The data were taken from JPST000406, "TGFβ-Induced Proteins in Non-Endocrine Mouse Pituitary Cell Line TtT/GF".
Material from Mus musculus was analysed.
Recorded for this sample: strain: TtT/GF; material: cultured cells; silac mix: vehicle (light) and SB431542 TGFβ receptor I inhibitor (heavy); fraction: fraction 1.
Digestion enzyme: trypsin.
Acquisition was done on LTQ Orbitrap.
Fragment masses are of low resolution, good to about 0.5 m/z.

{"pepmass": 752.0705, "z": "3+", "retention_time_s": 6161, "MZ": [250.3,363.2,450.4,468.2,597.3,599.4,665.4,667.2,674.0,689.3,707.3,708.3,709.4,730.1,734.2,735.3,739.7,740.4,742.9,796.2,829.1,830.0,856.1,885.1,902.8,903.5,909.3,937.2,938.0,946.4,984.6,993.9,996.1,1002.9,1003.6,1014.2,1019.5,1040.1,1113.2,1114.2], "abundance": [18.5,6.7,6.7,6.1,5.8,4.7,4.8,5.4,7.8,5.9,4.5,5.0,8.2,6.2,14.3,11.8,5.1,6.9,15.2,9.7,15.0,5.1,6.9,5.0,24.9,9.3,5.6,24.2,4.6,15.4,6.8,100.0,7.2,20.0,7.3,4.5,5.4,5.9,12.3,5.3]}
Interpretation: EGALDLSGLSAVDTSQLFSIPK[+6.0201] - 90%
Modifications: a heavy SILAC label on K22
Chemical formula: C93[13C]6H162N24O35
Monoisotopic mass: 2253.1836 Da
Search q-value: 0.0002
Protein: Phosphoenolpyruvate carboxykinase [GTP], mitochondrial (Pck2, Q8BH04)
Protein positions: 579-600
Protein's organism: Mus musculus
Measured neutral mass: 2253.190 Da
Ions assigned:
| m/z | ion |
|---|---|
| 363.2 | y3 |
| 597.3 | y5 |
| 885.1 | y17(2+) |
| 856.1 | b9 |
| 1014.2 | b11 |
| 1113.2 | b12 |
| 665.4 | b14(2+) |
| 902.8 | b18(2+) |
| 946.4 | b19(2+) |
| 1002.9 | b20(2+) |
| 937.2 | b19-H2O(2+) |
| 993.9 | b20-H2O(2+) |
| 1114.2 | b12 iso1 |